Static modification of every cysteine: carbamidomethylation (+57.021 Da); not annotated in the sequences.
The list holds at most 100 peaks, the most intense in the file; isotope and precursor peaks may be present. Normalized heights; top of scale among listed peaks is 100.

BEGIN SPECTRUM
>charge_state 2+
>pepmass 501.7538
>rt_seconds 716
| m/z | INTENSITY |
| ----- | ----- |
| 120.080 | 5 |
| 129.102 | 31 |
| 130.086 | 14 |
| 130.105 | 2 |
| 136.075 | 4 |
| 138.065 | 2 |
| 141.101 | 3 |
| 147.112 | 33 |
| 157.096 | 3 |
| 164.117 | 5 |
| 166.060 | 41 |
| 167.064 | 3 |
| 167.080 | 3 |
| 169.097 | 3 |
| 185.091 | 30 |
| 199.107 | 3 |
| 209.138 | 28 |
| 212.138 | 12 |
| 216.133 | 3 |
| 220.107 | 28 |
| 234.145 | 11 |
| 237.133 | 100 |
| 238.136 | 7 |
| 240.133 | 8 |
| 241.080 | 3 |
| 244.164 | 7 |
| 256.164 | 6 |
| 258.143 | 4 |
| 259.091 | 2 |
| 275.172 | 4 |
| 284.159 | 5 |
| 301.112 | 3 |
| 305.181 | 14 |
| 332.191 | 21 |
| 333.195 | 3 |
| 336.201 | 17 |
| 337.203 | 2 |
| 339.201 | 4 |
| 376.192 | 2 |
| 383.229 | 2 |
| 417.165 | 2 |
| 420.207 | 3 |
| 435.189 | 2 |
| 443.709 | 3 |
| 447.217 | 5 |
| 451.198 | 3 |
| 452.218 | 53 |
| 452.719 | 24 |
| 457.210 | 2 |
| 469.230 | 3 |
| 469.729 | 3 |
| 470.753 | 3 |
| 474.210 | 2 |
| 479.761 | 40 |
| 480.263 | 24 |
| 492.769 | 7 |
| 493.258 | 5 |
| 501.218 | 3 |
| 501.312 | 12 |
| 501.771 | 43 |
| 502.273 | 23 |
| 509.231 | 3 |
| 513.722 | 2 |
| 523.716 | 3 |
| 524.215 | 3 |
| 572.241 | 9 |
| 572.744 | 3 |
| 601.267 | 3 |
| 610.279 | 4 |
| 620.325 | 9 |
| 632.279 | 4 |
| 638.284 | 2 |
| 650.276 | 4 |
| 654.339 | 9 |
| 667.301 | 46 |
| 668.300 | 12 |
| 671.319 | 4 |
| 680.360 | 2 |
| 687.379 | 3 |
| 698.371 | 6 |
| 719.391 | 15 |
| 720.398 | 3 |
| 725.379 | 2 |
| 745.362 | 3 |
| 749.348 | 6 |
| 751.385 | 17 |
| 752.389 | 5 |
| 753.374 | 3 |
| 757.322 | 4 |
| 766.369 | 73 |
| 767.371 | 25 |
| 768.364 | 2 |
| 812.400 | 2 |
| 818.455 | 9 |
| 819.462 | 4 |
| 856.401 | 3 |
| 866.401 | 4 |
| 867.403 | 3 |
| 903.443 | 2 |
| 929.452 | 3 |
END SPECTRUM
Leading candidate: VHVGYDGQK (very high, 99%)
Chemical formula: C44H67N13O14
Error: +0.0 ppm
Matched intensity: 50%
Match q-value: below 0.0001
Observed mass: 1001.493 Da
Residues whose order the peaks leave open: none
Ions assigned:
129.10  y1-H2O
130.09  y1-NH3
130.11  y1-H2O M+1
136.08  imm. Y
147.11  y1
157.10  VG internal
209.14  a2
237.13  b2
238.14  b2 M+1
258.14  y2-NH3
275.17  y2
301.11  DGQ internal
332.19  y3
333.20  y3 M+1
336.20  b3
337.20  b3 M+1
443.71  y8-NH3^2
447.22  y4
452.22  y8^2
452.72  y8^2 M+1
610.28  y5
650.28  y6-NH3
667.30  y6
668.30  y6 M+1
749.35  y7-NH3
766.37  y7
767.37  y7 M+1

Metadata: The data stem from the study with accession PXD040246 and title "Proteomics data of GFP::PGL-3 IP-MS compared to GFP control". Derived from Caenorhabditis elegans. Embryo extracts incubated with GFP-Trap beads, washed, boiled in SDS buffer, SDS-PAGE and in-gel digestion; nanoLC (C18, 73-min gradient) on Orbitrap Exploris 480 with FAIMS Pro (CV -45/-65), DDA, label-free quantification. Experimental condition: material: embryos; treatment: heat stress (26 °C); extract: GFP-Trap immunoprecipitation. The protease used was trypsin. The peptide ions were fragmented by HCD; the mass spectrometer was Orbitrap Exploris 480.